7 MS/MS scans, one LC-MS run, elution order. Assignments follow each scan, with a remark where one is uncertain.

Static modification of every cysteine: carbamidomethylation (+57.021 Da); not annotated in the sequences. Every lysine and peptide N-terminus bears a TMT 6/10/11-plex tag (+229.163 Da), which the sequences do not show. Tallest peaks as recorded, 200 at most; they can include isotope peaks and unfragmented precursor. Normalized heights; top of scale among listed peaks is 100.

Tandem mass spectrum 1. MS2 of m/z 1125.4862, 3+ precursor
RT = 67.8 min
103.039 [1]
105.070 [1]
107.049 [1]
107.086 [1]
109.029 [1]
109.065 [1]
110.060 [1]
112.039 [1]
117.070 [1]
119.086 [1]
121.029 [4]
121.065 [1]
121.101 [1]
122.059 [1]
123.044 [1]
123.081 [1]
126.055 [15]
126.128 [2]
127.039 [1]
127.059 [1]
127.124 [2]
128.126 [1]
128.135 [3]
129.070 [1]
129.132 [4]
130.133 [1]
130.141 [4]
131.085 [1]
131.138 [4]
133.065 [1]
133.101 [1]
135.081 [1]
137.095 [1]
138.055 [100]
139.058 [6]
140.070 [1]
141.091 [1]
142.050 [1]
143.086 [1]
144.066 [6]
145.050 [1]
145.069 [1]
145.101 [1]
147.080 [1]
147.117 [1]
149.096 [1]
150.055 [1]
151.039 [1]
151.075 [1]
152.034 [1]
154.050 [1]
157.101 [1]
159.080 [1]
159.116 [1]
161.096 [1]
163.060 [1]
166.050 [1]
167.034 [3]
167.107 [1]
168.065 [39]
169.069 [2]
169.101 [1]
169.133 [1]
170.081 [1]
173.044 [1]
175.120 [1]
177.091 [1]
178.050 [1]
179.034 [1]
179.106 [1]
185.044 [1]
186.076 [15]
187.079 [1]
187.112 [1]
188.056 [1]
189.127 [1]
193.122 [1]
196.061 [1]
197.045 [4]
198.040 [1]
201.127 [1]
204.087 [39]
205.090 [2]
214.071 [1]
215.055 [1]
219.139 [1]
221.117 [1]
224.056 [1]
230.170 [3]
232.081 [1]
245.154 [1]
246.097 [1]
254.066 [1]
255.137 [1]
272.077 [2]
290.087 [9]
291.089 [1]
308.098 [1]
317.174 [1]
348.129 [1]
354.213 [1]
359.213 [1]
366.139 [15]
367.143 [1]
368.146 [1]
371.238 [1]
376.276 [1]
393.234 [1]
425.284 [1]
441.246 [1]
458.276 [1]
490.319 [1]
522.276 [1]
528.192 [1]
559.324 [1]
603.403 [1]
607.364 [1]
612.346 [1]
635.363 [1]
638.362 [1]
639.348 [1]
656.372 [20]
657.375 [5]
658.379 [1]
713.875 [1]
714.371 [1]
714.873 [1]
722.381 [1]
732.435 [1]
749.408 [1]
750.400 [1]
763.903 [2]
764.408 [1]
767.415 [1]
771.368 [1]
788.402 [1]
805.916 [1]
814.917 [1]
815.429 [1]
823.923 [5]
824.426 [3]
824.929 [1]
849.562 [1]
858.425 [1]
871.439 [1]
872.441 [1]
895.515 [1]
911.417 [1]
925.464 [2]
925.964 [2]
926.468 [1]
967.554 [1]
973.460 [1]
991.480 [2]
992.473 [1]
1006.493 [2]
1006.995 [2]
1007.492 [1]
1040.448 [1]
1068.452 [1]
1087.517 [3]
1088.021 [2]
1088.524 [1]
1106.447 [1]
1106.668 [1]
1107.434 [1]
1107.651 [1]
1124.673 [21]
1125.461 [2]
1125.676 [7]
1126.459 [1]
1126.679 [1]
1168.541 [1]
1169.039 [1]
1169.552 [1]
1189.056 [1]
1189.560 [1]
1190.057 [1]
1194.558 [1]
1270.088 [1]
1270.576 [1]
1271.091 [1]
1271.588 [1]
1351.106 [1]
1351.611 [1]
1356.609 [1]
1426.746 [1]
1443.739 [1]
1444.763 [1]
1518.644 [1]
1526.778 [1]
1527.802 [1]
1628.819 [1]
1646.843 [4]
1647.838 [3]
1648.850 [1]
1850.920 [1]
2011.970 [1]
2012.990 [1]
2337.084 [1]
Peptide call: not identified

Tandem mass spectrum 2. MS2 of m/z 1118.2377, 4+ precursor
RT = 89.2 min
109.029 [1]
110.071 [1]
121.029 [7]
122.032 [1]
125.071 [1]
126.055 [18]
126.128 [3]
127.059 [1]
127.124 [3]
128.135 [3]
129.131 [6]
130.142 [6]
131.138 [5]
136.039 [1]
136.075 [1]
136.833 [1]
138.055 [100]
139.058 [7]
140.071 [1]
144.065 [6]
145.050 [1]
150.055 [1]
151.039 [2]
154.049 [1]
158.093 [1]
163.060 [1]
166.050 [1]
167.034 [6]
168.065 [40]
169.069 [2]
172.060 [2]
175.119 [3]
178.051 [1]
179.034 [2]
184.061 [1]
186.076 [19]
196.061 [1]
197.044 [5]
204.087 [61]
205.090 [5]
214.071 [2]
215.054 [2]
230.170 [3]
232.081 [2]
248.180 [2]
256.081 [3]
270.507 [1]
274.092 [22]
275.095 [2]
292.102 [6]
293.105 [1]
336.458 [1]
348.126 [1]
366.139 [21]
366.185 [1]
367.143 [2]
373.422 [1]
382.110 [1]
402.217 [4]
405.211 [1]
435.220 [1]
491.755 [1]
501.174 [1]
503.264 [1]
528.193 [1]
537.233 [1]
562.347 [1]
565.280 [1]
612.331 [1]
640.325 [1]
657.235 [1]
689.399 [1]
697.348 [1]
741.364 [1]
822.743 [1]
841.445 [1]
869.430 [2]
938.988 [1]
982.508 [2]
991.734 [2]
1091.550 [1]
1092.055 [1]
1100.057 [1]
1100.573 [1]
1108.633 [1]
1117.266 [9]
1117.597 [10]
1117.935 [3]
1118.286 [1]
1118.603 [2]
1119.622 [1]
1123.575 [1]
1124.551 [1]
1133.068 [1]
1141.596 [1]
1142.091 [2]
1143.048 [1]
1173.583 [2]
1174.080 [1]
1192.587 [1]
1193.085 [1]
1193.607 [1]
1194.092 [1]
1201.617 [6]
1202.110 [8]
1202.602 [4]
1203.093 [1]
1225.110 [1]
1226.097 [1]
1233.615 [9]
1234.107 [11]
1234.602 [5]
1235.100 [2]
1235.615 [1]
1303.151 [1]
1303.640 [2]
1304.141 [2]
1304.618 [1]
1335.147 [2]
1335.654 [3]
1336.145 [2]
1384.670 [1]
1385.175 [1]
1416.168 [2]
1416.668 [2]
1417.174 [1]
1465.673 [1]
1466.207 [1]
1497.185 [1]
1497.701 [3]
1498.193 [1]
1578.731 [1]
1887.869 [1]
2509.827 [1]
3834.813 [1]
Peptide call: GDTHTQIM[Oxidation]QGLGFN[Glycan:HexNAc4Hex5NeuAc2]LTER via the M+2 peak (highly likely, 90%)
Calculated mass: 4466.8990 Da
What each peak is:
110.07: immonium H
126.13: reporter
127.12: reporter
128.14: reporter
129.13: reporter
130.14: reporter
131.14: reporter
138.06: HexNAc fragment
139.06: HexNAc fragment 13C
144.07: HexNAc fragment
168.07: HexNAc-2H2O
169.07: HexNAc-2H2O 13C
175.12: y1
186.08: HexNAc-H2O
204.09: HexNAc
205.09: HexNAc 13C
230.17: whole tag
274.09: NeuAc-H2O
275.10: NeuAc-H2O 13C
292.10: NeuAc
293.11: NeuAc 13C
366.14: HexHexNAc
367.14: HexHexNAc 13C
402.22: b2
435.22: b6^2+
565.28: b8^2+
612.33: a4
640.33: b4
869.43: b6
982.51: b7
1193.61: b9-CH4SO
1233.62: Y1^2+
1234.11: Y1^2+ 13C
1234.60: Y1^2+ 13C2
1235.10: Y1^2+ 13C3
1335.15: Y2^2+
1335.65: Y2^2+ 13C
1336.15: Y2^2+ 13C2
1416.17: Y3^2+
1416.67: Y3^2+ 13C
1417.17: Y3^2+ 13C2

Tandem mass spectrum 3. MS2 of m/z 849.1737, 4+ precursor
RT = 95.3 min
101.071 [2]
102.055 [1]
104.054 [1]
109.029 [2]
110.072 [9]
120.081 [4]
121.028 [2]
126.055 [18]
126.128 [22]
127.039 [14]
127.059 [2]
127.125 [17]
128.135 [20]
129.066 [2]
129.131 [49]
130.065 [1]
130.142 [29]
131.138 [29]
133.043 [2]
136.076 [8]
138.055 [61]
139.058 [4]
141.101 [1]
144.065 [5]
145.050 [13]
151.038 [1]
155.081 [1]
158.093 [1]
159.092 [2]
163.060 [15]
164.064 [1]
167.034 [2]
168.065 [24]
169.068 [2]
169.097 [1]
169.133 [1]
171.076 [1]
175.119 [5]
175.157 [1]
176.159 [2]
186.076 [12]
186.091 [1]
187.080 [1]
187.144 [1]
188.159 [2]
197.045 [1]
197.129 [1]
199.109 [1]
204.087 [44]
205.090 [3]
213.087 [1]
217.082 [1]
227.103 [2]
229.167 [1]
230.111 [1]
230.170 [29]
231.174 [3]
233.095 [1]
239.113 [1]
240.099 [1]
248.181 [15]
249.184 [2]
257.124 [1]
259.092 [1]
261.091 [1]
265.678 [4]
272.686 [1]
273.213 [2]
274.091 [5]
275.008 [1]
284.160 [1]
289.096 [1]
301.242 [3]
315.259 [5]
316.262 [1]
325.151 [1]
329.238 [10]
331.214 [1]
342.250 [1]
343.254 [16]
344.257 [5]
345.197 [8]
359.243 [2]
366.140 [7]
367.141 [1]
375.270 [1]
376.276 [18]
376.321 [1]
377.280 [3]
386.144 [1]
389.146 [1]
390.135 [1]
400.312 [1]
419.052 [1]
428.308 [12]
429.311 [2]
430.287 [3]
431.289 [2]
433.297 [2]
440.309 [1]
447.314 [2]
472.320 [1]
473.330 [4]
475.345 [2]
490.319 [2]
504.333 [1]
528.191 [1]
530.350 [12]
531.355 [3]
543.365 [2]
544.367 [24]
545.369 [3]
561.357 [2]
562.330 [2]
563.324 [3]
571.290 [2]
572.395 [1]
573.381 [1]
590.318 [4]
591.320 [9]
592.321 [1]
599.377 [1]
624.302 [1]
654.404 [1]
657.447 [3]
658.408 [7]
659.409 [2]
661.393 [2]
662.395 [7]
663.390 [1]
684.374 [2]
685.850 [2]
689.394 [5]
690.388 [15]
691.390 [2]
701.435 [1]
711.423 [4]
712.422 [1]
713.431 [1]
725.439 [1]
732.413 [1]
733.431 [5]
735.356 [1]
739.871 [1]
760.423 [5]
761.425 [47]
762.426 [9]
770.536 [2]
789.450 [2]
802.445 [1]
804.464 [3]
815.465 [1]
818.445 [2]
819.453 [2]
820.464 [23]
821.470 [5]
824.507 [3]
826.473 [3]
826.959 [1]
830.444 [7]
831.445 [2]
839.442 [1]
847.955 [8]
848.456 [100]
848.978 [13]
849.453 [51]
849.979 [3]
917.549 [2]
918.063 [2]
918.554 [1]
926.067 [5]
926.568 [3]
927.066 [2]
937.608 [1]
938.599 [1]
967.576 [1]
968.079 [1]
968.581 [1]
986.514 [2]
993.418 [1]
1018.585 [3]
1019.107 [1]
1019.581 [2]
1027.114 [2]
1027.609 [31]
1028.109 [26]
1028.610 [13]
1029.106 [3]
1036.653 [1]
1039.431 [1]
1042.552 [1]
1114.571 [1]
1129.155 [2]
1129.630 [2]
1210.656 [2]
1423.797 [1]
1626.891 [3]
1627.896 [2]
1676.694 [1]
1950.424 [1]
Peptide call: VVPEGILVN[Glycan:HexNAc2Hex7]QTLAIR via the M+2 peak (highly likely, 90%)
Calculated mass: 3390.6477 Da
What each peak is:
101.07: immonium Q
102.06: immonium E
126.13: reporter
127.13: reporter
128.14: reporter
129.13: reporter
130.14: reporter
131.14: reporter
138.06: HexNAc fragment
139.06: HexNAc fragment 13C
144.07: HexNAc fragment
158.09: y1-NH3
168.07: HexNAc-2H2O
169.07: HexNAc-2H2O 13C
175.12: y1
186.08: HexNAc-H2O
187.08: HexNAc-H2O 13C
204.09: HexNAc
205.09: HexNAc 13C
230.17: whole tag
231.17: whole tag 13C
301.24: a1
329.24: b1
359.24: y3
366.14: HexHexNAc
367.14: HexHexNAc 13C
400.31: a2
428.31: b2
429.31: b2 13C
573.38: y5
654.40: b4
711.42: b5
712.42: b5 13C
713.43: b5 13C2
815.47: y7
824.51: b6
926.07: Y0^2+
926.57: Y0^2+ 13C
927.07: Y0^2+ 13C2
937.61: b7
1027.61: y9
1028.61: y9 13C
1129.16: Y2^2+

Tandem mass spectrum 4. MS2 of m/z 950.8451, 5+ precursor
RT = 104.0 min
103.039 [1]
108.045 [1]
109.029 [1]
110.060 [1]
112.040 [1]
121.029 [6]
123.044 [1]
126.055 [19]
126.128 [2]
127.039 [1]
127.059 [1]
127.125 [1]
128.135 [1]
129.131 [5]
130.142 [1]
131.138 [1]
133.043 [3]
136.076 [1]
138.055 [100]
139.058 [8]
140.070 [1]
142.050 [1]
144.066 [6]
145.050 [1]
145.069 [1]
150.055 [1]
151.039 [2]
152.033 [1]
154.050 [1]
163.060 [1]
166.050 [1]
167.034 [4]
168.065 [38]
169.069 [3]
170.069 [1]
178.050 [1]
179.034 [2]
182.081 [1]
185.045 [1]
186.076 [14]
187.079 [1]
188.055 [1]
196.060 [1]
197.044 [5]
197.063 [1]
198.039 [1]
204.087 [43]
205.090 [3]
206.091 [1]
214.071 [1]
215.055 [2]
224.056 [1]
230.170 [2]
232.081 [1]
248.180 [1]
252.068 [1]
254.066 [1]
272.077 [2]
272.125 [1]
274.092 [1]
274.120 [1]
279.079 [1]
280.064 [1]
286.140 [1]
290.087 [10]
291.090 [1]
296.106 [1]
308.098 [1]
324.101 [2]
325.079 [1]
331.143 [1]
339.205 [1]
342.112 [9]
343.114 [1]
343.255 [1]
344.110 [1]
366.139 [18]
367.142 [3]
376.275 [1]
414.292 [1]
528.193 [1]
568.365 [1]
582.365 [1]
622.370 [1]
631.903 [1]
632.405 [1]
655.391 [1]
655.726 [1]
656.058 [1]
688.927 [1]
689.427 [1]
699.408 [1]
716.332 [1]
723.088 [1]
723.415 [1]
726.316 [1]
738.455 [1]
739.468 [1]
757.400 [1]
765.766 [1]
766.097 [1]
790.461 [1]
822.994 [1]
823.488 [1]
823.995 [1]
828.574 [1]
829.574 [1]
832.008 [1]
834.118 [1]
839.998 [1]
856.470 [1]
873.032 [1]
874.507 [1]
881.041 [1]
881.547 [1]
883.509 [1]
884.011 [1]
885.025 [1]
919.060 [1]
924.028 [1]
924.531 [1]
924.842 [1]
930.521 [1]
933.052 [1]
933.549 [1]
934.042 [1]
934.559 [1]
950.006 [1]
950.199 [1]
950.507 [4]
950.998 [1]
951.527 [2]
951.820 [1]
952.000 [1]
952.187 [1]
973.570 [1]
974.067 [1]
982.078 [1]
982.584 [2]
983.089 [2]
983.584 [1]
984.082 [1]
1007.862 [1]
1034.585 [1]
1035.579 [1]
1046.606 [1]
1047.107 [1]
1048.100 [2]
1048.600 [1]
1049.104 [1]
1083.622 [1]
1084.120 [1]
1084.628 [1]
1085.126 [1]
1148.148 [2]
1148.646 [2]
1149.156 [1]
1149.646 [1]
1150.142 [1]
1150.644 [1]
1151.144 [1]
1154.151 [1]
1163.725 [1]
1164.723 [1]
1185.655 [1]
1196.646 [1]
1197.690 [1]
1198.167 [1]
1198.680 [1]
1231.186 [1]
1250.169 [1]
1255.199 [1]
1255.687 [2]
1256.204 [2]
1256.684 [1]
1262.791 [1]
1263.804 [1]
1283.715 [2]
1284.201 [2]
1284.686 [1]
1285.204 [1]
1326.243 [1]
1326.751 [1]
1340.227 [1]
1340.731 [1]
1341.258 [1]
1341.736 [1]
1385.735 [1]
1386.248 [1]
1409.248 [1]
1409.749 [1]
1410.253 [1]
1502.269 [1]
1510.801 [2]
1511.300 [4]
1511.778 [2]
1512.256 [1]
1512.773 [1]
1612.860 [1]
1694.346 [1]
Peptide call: none found

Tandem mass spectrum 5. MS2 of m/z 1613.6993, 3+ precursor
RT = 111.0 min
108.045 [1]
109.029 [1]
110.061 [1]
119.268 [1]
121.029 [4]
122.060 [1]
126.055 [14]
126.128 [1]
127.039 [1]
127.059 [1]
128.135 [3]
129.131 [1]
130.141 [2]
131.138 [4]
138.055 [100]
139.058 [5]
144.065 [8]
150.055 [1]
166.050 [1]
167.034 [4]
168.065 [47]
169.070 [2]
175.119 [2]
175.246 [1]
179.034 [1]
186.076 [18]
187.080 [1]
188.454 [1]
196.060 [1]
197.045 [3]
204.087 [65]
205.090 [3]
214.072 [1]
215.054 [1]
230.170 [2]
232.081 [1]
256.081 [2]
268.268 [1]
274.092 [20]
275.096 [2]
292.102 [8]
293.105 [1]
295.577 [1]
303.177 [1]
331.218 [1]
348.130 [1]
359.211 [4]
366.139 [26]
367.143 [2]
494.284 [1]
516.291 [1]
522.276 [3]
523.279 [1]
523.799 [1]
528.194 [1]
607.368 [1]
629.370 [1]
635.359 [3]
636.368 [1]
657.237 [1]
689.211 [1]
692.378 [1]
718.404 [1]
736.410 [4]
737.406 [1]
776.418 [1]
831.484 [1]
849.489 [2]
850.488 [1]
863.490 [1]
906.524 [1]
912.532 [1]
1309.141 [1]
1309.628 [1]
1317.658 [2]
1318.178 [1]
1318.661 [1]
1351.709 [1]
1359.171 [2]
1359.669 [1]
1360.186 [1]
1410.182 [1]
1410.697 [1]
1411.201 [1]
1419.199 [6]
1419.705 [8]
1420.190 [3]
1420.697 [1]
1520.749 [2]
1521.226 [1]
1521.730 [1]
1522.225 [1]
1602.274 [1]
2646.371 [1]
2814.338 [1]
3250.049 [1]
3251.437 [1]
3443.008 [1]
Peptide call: EYLTIGNQCVYNSSFLNVQR and an N-glycan of composition HexNAc4Hex5NeuAc2 (+2204.772 Da), position not fixed by the fragments (highly likely, 90%)
What each peak is:
126.13: reporter
128.14: reporter
129.13: reporter
130.14: reporter
131.14: reporter
138.06: HexNAc fragment
139.06: HexNAc fragment 13C
144.07: HexNAc fragment
168.07: HexNAc-2H2O
169.07: HexNAc-2H2O 13C
175.12: y1
186.08: HexNAc-H2O
187.08: HexNAc-H2O 13C
204.09: HexNAc
205.09: HexNAc 13C
230.17: whole tag
274.09: NeuAc-H2O
275.10: NeuAc-H2O 13C
292.10: NeuAc
293.11: NeuAc 13C
303.18: y2
331.22: a1
359.21: b1
366.14: HexHexNAc
367.14: HexHexNAc 13C
522.28: b2
523.28: b2 13C
635.36: b3
636.37: b3 13C
657.24: HexHexNAcNeuAc
736.41: b4
849.49: b5
850.49: b5 13C
1317.66: Y0^2+
1419.20: Y1^2+
1419.71: Y1^2+ 13C
1520.75: Y2^2+

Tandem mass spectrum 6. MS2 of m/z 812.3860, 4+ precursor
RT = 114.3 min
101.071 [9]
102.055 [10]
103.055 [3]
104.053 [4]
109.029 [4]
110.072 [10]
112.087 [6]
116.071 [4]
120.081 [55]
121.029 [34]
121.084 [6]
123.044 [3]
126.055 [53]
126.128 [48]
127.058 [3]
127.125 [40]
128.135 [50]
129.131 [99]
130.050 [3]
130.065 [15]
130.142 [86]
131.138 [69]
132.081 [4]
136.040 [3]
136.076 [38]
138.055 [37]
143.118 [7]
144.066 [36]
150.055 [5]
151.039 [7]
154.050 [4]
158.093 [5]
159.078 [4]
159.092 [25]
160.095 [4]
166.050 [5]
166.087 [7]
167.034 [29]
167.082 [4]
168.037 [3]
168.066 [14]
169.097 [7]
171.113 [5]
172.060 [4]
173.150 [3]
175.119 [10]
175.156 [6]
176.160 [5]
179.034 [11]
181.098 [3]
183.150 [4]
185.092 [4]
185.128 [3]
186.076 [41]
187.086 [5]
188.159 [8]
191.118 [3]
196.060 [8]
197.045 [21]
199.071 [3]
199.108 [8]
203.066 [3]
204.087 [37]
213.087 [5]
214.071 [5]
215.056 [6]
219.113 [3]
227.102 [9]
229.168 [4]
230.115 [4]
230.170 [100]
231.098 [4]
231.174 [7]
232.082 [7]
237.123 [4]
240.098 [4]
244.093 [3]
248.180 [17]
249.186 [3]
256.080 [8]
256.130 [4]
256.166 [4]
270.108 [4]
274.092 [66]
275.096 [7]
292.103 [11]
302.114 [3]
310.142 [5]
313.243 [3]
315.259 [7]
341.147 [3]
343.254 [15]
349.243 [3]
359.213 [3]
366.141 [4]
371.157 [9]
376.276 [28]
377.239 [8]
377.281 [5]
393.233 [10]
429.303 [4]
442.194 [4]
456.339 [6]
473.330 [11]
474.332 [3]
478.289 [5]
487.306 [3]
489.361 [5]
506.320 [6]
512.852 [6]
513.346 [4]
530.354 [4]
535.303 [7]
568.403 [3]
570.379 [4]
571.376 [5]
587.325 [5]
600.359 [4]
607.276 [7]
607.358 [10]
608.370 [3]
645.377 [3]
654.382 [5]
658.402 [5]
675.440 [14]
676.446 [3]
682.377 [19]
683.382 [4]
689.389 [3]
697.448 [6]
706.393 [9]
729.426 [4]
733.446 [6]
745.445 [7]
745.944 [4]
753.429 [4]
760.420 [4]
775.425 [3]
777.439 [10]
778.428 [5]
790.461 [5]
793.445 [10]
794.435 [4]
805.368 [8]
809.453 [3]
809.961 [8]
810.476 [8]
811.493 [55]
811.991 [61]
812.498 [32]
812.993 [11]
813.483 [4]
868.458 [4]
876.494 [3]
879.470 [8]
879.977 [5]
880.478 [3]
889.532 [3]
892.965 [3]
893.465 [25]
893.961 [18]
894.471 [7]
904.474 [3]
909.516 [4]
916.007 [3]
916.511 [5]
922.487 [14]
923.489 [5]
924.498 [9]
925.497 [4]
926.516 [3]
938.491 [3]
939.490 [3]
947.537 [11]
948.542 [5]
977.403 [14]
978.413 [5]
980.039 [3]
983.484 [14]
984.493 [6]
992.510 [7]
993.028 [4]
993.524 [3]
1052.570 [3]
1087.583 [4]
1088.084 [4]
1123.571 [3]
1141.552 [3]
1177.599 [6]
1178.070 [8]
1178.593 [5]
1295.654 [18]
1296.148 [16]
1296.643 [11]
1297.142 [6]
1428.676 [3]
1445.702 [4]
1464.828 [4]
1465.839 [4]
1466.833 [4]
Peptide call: FTGFWDSASEAKPTPASDAF + O-linked sugar of composition HexNAc1Hex1NeuAc1 (+656.228 Da) (site open) (highly likely, 90%)
What each peak is:
102.06: immonium E
120.08: immonium F
121.08: immonium F 13C
126.13: reporter
127.13: reporter
128.14: reporter
129.13: reporter
130.14: reporter
131.14: reporter
138.06: HexNAc fragment
144.07: HexNAc fragment
159.09: immonium W
160.10: immonium W 13C
166.09: y1
168.07: HexNAc-2H2O
186.08: HexNAc-H2O
204.09: HexNAc
219.11: y2-H2O
230.17: whole tag
231.17: whole tag 13C
256.13: int(PAS)
274.09: NeuAc-H2O
275.10: NeuAc-H2O 13C
292.10: NeuAc
366.14: HexHexNAc
371.16: int(PASD)
377.24: b1
442.19: int(PASDA)
478.29: b2
535.30: b3
607.28: y6
645.38: int(SEAK)
654.38: a4
682.38: b4
683.38: b4 13C
805.37: y8
893.47: b12^2+
893.96: b12^2+ 13C
894.47: b12^2+ 13C2
983.48: b6
984.49: b6 13C
992.51: b14^2+
1177.60: b18^2+
1295.65: Y0^2+
1296.15: Y0^2+ 13C
1296.64: Y0^2+ 13C2
1297.14: Y0^2+ 13C3

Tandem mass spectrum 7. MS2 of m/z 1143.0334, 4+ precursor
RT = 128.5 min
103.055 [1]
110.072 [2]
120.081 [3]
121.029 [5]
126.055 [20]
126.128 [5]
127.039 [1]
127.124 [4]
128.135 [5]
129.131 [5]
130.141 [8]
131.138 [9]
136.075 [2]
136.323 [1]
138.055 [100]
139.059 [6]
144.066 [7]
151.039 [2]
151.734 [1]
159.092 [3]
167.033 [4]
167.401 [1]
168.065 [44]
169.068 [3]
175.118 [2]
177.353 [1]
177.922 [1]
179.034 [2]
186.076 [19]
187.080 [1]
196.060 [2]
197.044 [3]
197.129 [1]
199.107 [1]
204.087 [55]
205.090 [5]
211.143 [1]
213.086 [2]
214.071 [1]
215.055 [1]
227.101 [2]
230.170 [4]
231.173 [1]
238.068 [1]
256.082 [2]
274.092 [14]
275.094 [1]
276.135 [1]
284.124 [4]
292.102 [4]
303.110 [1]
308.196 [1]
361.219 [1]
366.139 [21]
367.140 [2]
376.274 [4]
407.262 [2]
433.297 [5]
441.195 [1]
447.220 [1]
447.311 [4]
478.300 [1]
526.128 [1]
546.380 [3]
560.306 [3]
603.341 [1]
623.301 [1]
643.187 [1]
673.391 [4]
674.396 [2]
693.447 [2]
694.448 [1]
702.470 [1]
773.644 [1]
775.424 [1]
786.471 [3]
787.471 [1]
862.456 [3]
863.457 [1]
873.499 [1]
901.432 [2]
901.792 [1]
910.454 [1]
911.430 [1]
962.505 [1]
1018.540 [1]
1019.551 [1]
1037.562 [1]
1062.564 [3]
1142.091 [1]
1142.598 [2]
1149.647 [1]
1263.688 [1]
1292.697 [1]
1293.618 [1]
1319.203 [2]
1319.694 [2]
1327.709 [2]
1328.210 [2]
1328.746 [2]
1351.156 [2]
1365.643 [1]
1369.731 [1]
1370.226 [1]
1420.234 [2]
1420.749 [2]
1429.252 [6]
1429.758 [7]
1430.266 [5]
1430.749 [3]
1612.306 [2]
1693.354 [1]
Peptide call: GCLILSYLN[Glycan:HexNAc4Hex5NeuAc1]ETVTVSATLESVR via the M+1 peak (highly likely, 90%)
Calculated mass: 4567.0970 Da
What each peak is:
126.13: reporter
127.12: reporter
128.14: reporter
129.13: reporter
130.14: reporter
131.14: reporter
136.08: immonium Y
138.06: HexNAc fragment
139.06: HexNAc fragment 13C
144.07: HexNAc fragment
168.07: HexNAc-2H2O
169.07: HexNAc-2H2O 13C
175.12: y1
186.08: HexNAc-H2O
187.08: HexNAc-H2O 13C
204.09: HexNAc
205.09: HexNAc 13C
230.17: whole tag
231.17: whole tag 13C
274.09: NeuAc-H2O
275.09: NeuAc-H2O 13C
292.10: NeuAc
366.14: HexHexNAc
367.14: HexHexNAc 13C
447.22: b2
560.31: b3
603.34: y5
673.39: b4
674.40: b4 13C
775.42: y7
786.47: b5
787.47: b5 13C
862.46: y8
863.46: y8 13C
873.50: b6
1018.54: b7-H2O
1019.55: b7-H2O 13C
1062.56: y10
1149.65: b8
1263.69: b9
1327.71: Y0^2+
1328.21: Y0^2+ 13C
1429.25: Y1^2+
1429.76: Y1^2+ 13C
1430.27: Y1^2+ 13C2

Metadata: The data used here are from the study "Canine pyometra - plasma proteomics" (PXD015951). The sample was prepared from Canis lupus familiaris. Experimental condition: material: blood plasma. Digested with trypsin. For these measurements the instrument was Q Exactive Plus.